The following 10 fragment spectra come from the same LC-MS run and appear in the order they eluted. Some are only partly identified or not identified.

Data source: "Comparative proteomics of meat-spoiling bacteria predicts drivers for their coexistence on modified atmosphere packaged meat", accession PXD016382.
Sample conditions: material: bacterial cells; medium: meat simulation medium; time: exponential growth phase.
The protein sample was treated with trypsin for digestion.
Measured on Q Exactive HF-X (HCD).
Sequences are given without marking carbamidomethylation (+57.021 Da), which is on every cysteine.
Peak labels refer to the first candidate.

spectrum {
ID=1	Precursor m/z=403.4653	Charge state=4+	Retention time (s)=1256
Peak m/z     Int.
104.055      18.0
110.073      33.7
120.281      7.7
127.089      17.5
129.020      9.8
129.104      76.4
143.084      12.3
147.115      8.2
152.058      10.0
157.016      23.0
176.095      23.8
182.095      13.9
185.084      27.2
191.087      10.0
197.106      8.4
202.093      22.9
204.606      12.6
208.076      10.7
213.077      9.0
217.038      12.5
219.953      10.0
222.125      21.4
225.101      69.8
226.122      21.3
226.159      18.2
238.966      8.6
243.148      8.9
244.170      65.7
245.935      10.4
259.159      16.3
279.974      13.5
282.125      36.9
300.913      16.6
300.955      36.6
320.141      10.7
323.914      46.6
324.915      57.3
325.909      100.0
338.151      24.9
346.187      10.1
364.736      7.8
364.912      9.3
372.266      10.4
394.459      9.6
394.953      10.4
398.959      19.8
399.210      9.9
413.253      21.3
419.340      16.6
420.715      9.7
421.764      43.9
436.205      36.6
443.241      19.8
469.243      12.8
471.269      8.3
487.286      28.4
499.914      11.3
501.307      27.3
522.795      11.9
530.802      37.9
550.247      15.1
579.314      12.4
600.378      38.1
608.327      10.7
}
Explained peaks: 104.055 = M immonium | 110.073 = H immonium | 129.104 = y1-H2O | 147.115 = y1 | 197.106 = a2 | 225.101 = b2 | 226.159 = y2-H2O | 244.170 = y2 | 282.125 = b3 | 364.736 = y6^2+ | 372.266 = y3 | 398.959 = p-NH3^4+ | 399.210 = p-NH3^4+ iso1 | 413.253 = y7-NH3^2+ | 421.764 = y7^2+ | 436.205 = b5 | 487.286 = y8^2+ | 501.307 = y4 | 530.802 = y9^2+ | 550.247 = b6 | 579.314 = y10-NH3^2+ | 600.378 = y5
Likeliest peptide: SHGPGNSMNKVEKPK via the M+1 peak
Reliability: very strong, 99%
Formula: C67H112N22O22S
Monoisotopic mass: 1608.8042 Da
Share of listed intensity explained: 46%
Backbone bonds with an ion: 12 of 14
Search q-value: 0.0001
Organism: Brochothrix thermosphacta

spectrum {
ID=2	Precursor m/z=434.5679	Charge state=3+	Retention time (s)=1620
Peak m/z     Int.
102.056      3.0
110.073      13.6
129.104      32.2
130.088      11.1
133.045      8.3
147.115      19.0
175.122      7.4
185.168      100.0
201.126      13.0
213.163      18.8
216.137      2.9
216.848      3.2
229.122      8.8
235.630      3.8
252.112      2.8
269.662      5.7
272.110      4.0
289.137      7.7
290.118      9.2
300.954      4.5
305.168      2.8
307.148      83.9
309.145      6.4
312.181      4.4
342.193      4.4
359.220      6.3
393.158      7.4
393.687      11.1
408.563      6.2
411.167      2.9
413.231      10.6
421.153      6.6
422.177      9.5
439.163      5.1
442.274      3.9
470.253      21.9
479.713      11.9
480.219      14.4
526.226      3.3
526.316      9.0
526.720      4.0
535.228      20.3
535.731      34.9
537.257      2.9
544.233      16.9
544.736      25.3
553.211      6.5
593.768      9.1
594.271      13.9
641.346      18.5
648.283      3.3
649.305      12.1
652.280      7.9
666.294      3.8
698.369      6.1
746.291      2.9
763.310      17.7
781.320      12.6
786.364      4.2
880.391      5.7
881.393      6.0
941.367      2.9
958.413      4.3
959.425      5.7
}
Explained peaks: nothing assigned
Likeliest peptide: no confident match

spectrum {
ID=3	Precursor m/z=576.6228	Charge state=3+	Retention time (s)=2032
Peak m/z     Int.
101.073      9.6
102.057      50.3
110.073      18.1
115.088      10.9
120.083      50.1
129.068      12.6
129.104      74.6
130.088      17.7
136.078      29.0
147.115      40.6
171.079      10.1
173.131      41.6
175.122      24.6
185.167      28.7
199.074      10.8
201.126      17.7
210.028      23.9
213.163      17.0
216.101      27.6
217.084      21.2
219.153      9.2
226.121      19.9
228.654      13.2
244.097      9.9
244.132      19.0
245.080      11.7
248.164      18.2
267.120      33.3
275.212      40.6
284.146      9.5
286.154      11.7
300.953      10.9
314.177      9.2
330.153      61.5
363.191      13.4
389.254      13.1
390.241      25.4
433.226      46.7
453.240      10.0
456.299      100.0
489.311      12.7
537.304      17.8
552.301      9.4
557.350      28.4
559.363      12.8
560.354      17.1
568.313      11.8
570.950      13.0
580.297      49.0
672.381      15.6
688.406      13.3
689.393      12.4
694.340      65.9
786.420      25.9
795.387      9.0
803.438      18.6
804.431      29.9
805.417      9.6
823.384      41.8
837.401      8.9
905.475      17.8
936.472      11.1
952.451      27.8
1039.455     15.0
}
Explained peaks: 102.057 = E immonium | 120.083 = F immonium | 129.104 = y1-H2O | 130.088 = y1-NH3 | 147.115 = y1 | 275.212 = y2 | 286.154 = b2 | 390.241 = y3 | 433.226 = b3 | 453.240 = y8^2+ | 489.311 = y4 | 552.301 = a4 | 560.354 = y5 | 570.950 = p-NH3^3+ | 580.297 = b4 | 689.393 = y6 | 694.340 = b5 | 795.387 = a6 | 804.431 = y7 | 823.384 = b6 | 905.475 = y8 | 1039.455 = b8
Likeliest peptide: REFFNETDEAVN[+0.9840]KK
Reliability: very strong, 99%
Formula: C75H114N20O27
Monoisotopic mass: 1726.8162 Da
Share of listed intensity explained: 44%
Backbone bonds with an ion: 12 of 13
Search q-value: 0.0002
Organism: Brochothrix thermosphacta

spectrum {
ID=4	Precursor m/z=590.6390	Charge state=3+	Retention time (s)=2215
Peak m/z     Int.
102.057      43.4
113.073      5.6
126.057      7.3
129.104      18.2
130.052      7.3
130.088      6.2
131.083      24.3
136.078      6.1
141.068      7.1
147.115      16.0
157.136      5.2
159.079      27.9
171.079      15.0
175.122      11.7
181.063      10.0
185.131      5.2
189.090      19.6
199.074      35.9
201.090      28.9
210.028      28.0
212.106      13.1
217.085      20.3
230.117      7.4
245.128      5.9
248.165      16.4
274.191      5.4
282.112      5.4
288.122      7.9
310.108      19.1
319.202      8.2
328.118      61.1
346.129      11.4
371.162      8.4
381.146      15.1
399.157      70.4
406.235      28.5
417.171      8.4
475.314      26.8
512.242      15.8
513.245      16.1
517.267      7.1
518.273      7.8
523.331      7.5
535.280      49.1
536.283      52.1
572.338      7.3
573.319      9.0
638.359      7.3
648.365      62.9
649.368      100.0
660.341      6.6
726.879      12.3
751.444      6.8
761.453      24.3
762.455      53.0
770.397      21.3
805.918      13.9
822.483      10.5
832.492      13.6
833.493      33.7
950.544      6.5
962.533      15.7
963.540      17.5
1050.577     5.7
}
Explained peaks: 129.104 = y1-H2O | 130.088 = y1-NH3 | 131.083 = a2 | 141.068 = b2-H2O | 147.115 = y1 | 159.079 = b2 | 212.106 = b3-H2O | 230.117 = b3 | 523.331 = y4 | 638.359 = y5 | 726.879 = y13^2+ | 751.444 = y6 | 770.397 = y14^2+ | 805.918 = y15^2+ | 822.483 = y7 | 950.544 = y8
Likeliest peptide: ASASGTDTQQALDFTKK via the M+1 peak
Reliability: very strong, 99%
Formula: C74H121N21O29
Monoisotopic mass: 1767.8639 Da
Share of listed intensity explained: 16%
Backbone bonds with an ion: 9 of 16
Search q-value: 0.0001
Organism: Brochothrix thermosphacta

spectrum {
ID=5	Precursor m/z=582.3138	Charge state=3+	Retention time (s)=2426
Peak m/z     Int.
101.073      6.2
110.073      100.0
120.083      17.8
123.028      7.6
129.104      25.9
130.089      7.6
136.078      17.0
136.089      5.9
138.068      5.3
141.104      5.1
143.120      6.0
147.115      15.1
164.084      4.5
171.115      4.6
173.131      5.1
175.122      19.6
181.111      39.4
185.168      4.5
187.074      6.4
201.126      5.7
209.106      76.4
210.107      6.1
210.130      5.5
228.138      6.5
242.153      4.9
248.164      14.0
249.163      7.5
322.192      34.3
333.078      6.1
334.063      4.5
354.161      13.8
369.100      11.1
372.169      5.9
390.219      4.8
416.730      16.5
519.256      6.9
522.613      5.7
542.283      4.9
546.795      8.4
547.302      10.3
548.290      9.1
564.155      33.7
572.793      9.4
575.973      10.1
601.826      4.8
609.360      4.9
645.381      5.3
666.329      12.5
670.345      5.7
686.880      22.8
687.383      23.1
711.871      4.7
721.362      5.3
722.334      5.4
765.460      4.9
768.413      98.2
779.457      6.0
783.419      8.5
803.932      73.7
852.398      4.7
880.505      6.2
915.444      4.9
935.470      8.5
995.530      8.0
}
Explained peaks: 101.073 = Q immonium | 110.073 = H immonium | 120.083 = F immonium | 136.078 = Y immonium | 143.120 = int(GL-CO) | 171.115 = int(GL) | 175.122 = y1 | 181.111 = a2 | 209.106 = b2 | 210.107 = b2 iso1 | 242.153 = int(LQ) | 322.192 = y2 | 354.161 = b3-H2O | 372.169 = b3 | 416.730 = y6^2+ | 542.283 = b5 | 548.290 = y4 | 575.973 = p-H2O^3+ | 601.826 = y9^2+ | 670.345 = b6 | 686.880 = y11^2+ | 687.383 = y11^2+ iso1 | 711.871 = b12^2+ | 768.413 = y12^2+ | 783.419 = b7 | 803.932 = y13^2+
Likeliest peptide: HAYGLQLEQRPEFR via the M+1 peak
Reliability: very strong, 99%
Formula: C78H118N24O22
Monoisotopic mass: 1742.8853 Da
Share of listed intensity explained: 67%
Backbone bonds with an ion: 10 of 13
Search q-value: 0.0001

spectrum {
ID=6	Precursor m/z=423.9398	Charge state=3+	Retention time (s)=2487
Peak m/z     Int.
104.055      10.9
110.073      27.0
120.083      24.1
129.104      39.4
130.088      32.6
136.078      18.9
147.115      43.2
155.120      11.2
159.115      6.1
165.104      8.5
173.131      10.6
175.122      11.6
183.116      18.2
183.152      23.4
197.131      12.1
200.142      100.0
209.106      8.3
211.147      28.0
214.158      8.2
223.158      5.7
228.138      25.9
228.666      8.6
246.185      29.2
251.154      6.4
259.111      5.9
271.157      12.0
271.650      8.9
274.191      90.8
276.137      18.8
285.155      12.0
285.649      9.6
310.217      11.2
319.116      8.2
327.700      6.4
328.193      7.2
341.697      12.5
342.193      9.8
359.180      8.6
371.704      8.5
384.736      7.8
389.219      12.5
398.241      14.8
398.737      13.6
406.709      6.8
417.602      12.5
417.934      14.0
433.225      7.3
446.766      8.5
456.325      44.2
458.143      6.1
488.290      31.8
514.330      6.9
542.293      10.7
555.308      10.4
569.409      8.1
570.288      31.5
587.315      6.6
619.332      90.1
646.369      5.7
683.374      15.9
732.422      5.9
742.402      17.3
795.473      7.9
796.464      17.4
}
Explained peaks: 110.073 = H immonium | 129.104 = y1-H2O | 130.088 = y1-NH3 | 147.115 = y1 | 214.158 = a2 | 228.666 = y4^2+ | 246.185 = y2 | 285.155 = b5-H2O^2+ | 285.649 = b5-NH3^2+ | 310.217 = int(PIV) | 341.697 = b6-H2O^2+ | 342.193 = b6-NH3^2+ | 398.241 = b7-H2O^2+ | 398.737 = b7-NH3^2+ | 417.602 = p-H2O^3+ | 417.934 = p-NH3^3+ | 433.225 = b4-NH3 | 446.766 = b8-H2O^2+ | 456.325 = y4 | 514.330 = y9^2+ | 569.409 = y5 | 570.288 = b5-NH3 | 587.315 = b5 | 683.374 = b6-NH3 | 795.473 = b7-H2O | 796.464 = b7-NH3
Likeliest peptide: QIHAHLLPIVK via the M+1 peak
Reliability: very strong, 99%
Formula: C60H101N17O13
Monoisotopic mass: 1267.7765 Da
Share of listed intensity explained: 39%
Backbone bonds with an ion: 6 of 10
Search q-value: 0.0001
Organism: Brochothrix thermosphacta

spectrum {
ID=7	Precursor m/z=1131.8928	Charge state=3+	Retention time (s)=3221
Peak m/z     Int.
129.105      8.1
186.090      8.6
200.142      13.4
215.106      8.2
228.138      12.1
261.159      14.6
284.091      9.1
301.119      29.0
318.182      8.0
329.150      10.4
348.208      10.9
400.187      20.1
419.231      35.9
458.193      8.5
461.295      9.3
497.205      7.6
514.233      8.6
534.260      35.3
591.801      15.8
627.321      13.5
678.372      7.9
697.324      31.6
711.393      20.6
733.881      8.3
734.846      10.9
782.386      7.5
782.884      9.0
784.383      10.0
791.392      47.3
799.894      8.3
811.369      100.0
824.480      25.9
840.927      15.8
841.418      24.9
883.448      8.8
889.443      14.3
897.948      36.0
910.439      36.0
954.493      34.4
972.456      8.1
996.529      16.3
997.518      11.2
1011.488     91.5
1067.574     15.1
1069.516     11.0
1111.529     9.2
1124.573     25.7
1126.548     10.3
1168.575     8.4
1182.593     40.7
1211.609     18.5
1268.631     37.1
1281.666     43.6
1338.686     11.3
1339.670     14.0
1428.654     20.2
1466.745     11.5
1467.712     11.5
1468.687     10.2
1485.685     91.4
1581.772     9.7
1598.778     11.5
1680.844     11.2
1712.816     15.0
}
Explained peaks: 129.105 = y1-H2O | 186.090 = int(GQ) | 200.142 = int(NI-CO) | 215.106 = int(DV) | 228.138 = int(NI) | 261.159 = y2 | 301.119 = int(GQD) | 329.150 = int(DVN) | 348.208 = b3 | 400.187 = int(DVGQ) | 419.231 = y4 | 461.295 = b4 | 534.260 = y5 | 591.801 = b11^2+ | 697.324 = y6 | 711.393 = b6 | 733.881 = b14^2+ | 782.386 = b15-H2O^2+ | 782.884 = b15-NH3^2+ | 791.392 = b15^2+ | 799.894 = y15^2+ | 811.369 = y7 | 824.480 = b7 | 840.927 = b16^2+ | 889.443 = b17-NH3^2+ | 897.948 = b17^2+ | 910.439 = y8 | 954.493 = b18^2+ | 996.529 = b9 | 1011.488 = y9 | 1067.574 = b10 | 1124.573 = y10 | 1182.593 = b11 | 1211.609 = y11 | 1268.631 = y12 | 1281.666 = b12 | 1338.686 = b13 | 1339.670 = b26-H2O^2+ | 1428.654 = y13 | 1466.745 = b14 | 1485.685 = y14 | 1581.772 = b15 | 1598.778 = y15 | 1680.844 = b16 | 1712.816 = y16
Likeliest peptide: IPHLSYIGDADVGQDVNIGCGSITVNYDGTNK via the M+1 peak
Reliability: very strong, 99%
Formula: C145H226N40O52S
Monoisotopic mass: 3391.5990 Da
Share of listed intensity explained: 85%
Backbone bonds with an ion: 25 of 31
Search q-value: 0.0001
Organism: Brochothrix thermosphacta

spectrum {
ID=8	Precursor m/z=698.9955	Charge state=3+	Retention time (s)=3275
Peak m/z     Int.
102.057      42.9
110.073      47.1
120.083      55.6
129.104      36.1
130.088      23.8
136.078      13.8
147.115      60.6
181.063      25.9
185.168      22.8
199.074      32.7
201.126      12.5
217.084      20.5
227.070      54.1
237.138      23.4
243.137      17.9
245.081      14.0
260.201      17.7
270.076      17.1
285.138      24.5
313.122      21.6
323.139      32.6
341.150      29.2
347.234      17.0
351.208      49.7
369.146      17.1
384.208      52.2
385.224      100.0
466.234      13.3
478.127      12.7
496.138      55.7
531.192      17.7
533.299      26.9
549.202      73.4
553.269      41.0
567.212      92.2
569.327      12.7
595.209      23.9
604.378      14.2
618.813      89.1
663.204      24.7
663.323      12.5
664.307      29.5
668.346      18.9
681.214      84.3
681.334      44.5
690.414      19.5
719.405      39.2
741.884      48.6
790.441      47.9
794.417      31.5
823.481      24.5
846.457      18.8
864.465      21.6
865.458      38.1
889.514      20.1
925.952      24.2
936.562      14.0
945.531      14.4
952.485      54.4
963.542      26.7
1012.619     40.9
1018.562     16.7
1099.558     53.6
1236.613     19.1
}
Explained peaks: 102.057 = a1 | 110.073 = H immonium | 120.083 = F immonium | 129.104 = y1-H2O | 130.088 = y1-NH3 | 147.115 = y1 | 217.084 = a2 | 227.070 = b2-H2O | 237.138 = int(VH) | 245.081 = b2 | 270.076 = int(DGD[-18.0106]) | 285.138 = int(HF) | 351.208 = y3 | 369.146 = int(GD[-18.0106]DV) | 384.208 = int(FVH) | 466.234 = y4 | 496.138 = b5-H2O | 553.269 = y5 | 595.209 = b6-H2O | 618.813 = y11^2+ | 663.323 = y6-H2O | 664.307 = y6-NH3 | 668.346 = y12^2+ | 681.334 = y6 | 741.884 = y13^2+ | 794.417 = y7 | 865.458 = y8 | 925.952 = y17^2+ | 952.485 = y9 | 1099.558 = y10 | 1236.613 = y11
Likeliest peptide: EDGD[-18.0106]DVFVHFSAIQSDGFK
Reliability: weak, 45%
Lower-ranked matches: EDGDD[-18.0106]VFVHFSAIQSDGFK - weak, 45%
Same sequence; the site is what is uncertain.
Organism: Brochothrix thermosphacta

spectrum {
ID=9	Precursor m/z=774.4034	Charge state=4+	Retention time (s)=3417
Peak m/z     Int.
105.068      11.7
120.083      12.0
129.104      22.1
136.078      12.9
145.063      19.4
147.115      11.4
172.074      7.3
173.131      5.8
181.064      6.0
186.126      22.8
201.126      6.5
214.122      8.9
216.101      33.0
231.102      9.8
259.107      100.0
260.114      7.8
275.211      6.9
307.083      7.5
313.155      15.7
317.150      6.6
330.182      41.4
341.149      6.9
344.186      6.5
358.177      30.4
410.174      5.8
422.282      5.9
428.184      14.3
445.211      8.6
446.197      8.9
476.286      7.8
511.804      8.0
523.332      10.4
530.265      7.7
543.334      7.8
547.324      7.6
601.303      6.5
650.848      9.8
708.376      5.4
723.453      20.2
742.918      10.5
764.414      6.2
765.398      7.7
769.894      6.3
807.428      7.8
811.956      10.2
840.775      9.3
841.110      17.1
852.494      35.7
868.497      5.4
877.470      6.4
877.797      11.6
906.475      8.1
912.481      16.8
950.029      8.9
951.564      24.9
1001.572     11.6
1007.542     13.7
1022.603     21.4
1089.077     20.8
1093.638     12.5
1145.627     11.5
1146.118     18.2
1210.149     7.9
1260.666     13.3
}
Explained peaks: 120.083 = F immonium | 129.104 = y1-H2O | 136.078 = Y immonium | 145.063 = b2 | 147.115 = y1 | 172.074 = int(GN) | 173.131 = int(SL-CO) | 186.126 = int(NV-CO) | 201.126 = int(SL) | 214.122 = int(NV) | 216.101 = int(SQ) | 231.102 = int(TE) | 259.107 = b3 | 275.211 = y2 | 317.150 = int(SQT) | 330.182 = a4 | 341.149 = b4-NH3 | 344.186 = int(TEL) | 358.177 = b4 | 422.282 = y3 | 428.184 = b5-NH3 | 445.211 = b5 | 446.197 = int(SQTE) | 476.286 = y8^2+ | 511.804 = y9^2+ | 523.332 = y4 | 547.324 = y10^2+ | 723.453 = y6 | 811.956 = y16^2+ | 840.775 = y23^3+ | 841.110 = y23^3+ iso1 | 852.494 = y7 | 868.497 = y17^2+ | 912.481 = y25^3+ | 950.029 = y18^2+ | 951.564 = y8 | 1007.542 = y19^2+ | 1022.603 = y9 | 1089.077 = y20^2+ | 1093.638 = y10 | 1145.627 = y21^2+ | 1210.149 = y22^2+ | 1260.666 = y23^2+
Likeliest peptide: SGNVSQTELYDYLKDTGGAAAVESLTFKK via the M+2 peak
Reliability: very strong, 98%
Formula: C136H214N34O48
Monoisotopic mass: 3091.5350 Da
Share of listed intensity explained: 79%
Backbone bonds with an ion: 21 of 28
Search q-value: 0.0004
Organism: Brochothrix thermosphacta

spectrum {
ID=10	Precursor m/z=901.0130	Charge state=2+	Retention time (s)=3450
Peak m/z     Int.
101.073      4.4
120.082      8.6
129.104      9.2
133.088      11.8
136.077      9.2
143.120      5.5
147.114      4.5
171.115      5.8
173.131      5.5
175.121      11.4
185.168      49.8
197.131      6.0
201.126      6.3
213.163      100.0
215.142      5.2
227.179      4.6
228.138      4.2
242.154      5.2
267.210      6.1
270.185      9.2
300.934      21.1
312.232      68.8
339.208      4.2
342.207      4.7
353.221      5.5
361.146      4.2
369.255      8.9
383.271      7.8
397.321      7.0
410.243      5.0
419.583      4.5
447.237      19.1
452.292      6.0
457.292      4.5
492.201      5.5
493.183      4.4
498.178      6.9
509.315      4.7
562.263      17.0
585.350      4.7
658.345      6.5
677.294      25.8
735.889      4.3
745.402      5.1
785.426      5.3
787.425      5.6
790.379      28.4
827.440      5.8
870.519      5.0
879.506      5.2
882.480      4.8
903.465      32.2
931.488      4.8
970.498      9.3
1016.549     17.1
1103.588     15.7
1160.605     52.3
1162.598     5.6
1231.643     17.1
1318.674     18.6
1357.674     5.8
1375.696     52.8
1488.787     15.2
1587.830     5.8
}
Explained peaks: 143.120 = int(IG-CO) | 171.115 = int(IG) | 173.131 = int(SL-CO) | 175.121 = y1 | 185.168 = a2 | 201.126 = int(SL) | 213.163 = b2 | 227.179 = int(LL) | 270.185 = int(VIG) | 312.232 = b3 | 342.207 = int(LLD) | 369.255 = int(VVIG) | 447.237 = y4 | 562.263 = y5 | 677.294 = y6 | 735.889 = y15-H2O^2+ | 785.426 = y16-H2O^2+ | 790.379 = y7 | 903.465 = y8 | 1016.549 = y9 | 1103.588 = y10 | 1160.605 = y11 | 1231.643 = y12 | 1318.674 = y13 | 1375.696 = y14 | 1488.787 = y15
Likeliest peptide: LVVIGSAGSLLLDDNGTR via the M+1 peak
Reliability: very strong, 99%
Formula: C77H134N22O27
Monoisotopic mass: 1798.9789 Da
Share of listed intensity explained: 71%
Backbone bonds with an ion: 14 of 17
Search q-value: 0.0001
Organism: Brochothrix thermosphacta